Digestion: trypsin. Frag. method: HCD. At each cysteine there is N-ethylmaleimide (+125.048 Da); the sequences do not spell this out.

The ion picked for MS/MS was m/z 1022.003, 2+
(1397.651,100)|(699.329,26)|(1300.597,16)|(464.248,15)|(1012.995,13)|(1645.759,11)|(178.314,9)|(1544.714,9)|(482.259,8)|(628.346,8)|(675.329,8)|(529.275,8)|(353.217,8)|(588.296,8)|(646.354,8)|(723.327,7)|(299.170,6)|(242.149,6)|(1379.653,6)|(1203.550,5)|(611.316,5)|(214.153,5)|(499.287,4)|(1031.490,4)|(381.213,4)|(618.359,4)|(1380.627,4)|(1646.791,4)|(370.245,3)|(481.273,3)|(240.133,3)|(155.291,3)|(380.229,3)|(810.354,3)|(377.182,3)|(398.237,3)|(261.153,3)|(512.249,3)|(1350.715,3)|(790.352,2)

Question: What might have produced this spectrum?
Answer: QLGVTFPPGDQLDSPETNK
Confidence in the match: 99%

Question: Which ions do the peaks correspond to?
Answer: 214.153 is a2, 242.149 is b2, 261.153 is y2, 299.170 is b3, 370.245 is a4, 380.229 is b4-H2O, 381.213 is b4-NH3, 398.237 is b4, 481.273 is b5-H2O, 482.259 is b5-NH3, 499.287 is b5, 588.296 is y5, 618.359 is a6, 628.346 is b6-H2O, 646.354 is b6, 675.329 is y6, 699.329 is y13²⁺, 790.352 is y7, 1012.995 is precursor-H2O²⁺, 1031.490 is y9, 1203.550 is y11, 1300.597 is y12, 1379.653 is y13-H2O, 1380.627 is y13-NH3, 1397.651 is y13, 1544.714 is y14, 1645.759 is y15

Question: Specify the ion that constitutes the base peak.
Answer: m/z: 1397.651 | Ion: y13 | Description: the last 13 residues (PPGDQLDSPETNK), charge 1+

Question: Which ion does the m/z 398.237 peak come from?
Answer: The signal at m/z 398.237 is annotated b4: the first 4 residues (QLGV), charge 1+.

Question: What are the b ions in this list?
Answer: b2, b3, b4, b5 and b6.